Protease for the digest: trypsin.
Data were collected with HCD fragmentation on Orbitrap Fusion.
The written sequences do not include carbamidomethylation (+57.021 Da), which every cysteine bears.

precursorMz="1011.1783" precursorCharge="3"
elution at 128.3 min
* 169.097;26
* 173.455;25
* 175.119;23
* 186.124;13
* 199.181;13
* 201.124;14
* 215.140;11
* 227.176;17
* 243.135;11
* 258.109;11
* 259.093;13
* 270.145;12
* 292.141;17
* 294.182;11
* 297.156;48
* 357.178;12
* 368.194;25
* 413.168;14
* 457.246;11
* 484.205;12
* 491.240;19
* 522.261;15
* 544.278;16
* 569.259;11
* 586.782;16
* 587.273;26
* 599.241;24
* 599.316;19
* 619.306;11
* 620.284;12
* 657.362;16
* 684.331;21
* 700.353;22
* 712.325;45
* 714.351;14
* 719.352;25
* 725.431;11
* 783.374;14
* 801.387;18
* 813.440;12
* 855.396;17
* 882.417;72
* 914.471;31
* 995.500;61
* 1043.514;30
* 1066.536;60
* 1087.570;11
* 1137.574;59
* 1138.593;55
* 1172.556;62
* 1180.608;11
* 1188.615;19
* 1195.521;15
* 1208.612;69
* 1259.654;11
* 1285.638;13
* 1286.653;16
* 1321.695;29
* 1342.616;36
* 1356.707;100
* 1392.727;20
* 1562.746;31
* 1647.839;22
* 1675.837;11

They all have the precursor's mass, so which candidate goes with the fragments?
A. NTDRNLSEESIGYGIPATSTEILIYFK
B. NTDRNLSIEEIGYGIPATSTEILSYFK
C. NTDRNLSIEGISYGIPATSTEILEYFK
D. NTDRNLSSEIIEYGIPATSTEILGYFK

Best fit: B
For the b and y ions, the match counts are 4 for A, 18 for B, 8 for C and 5 for D.

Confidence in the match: firm
Peaks accounted for:
ion	m/z
y12	1356.707
b10	1172.556
b8	914.471
b14	1562.746
b9	1043.514
a15	1647.839
y10	1188.615
b7	801.387
b10++	586.782
y5	657.362
y4	544.278
b9++	522.261
b6	714.351
b7-H2O	783.374
b11	1285.638
internal PATS	357.178
internal PAT	270.145
y9	1087.570
y11	1259.654
b15	1675.837
y3	457.246
y2	294.182